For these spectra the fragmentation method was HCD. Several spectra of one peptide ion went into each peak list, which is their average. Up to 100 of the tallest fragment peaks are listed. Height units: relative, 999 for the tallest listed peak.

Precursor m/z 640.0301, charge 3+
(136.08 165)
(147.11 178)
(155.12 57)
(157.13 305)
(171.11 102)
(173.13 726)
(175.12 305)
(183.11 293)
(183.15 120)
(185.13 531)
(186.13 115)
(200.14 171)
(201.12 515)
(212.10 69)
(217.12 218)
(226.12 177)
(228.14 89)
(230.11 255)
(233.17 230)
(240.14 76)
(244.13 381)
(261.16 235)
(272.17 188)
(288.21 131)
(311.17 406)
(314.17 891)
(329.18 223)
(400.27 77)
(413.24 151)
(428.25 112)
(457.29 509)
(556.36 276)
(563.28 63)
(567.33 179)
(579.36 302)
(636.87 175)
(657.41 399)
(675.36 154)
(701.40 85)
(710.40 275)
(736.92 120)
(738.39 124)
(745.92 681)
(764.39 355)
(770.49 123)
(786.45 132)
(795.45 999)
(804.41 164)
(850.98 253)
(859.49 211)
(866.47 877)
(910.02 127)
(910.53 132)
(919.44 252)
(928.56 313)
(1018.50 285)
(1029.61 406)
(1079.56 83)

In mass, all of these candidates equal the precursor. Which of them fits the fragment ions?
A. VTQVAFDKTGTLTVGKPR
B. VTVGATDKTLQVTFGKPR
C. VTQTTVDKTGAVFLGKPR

Candidate A. b and y ions matched: 19 for A, 9 for B and 9 for C.

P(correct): 99%
Assigned peaks: y1 175.12 | y2 272.17 | y3 400.27 | y4 457.29 | y5 556.36 | y6 657.41 | y7 770.49 | y9 928.56 | y10 1029.61 | y11²⁺ 579.36 | y12²⁺ 636.87 | y13²⁺ 710.40 | y14²⁺ 745.92 | y15²⁺ 795.45 | y16²⁺ 859.49 | y17²⁺ 910.02 | b2 201.12 | b3 329.18 | b4 428.25 | y13-H2O²⁺ 701.40 | y14-H2O²⁺ 736.92 | y15-H2O²⁺ 786.45 | y16-NH3²⁺ 850.98 | b2-H2O 183.11 | b3-H2O 311.17 | a2 173.13 | int VA 171.11 | int GK 186.13 | int QV-CO 200.14 | int TQ-H2O 212.10 | int QV 228.14 | int TQ 230.11 | int DK 244.13 | y17²⁺ M+1 910.53